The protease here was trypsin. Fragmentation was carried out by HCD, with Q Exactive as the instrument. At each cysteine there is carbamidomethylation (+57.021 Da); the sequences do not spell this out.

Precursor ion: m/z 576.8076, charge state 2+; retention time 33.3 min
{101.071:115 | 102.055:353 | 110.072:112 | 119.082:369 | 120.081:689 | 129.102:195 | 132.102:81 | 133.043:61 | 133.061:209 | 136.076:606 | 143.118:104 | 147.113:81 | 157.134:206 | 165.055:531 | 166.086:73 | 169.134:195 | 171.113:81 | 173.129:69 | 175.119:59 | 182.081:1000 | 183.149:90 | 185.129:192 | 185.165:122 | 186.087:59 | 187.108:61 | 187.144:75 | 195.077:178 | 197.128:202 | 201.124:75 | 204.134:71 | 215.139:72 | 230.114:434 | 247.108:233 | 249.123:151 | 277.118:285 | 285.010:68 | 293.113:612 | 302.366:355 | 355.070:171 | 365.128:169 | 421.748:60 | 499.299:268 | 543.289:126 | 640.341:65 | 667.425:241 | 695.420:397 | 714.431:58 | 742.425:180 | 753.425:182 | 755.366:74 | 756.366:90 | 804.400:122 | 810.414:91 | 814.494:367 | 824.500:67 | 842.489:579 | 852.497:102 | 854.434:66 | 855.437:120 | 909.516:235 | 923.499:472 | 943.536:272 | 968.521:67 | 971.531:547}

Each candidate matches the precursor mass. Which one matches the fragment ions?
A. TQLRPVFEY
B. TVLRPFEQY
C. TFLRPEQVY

A
Ion matches (b and y): 9 for A, 4 for B and 3 for C.

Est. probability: 0.99
What each peak is:
101.071  Imm-Q
102.055  Imm-E
120.081  Imm-F
136.076  Imm-Y
169.134  internal PV-CO
182.081  y1
197.128  internal PV
230.114  b2
249.123  internal FE-CO
277.118  internal FE
293.113  y2-H2O
421.748  b7²⁺
499.299  b4
667.425  a6
695.420  b6
810.414  y6
814.494  a7
842.489  b7
923.499  y7
943.536  a8
971.531  b8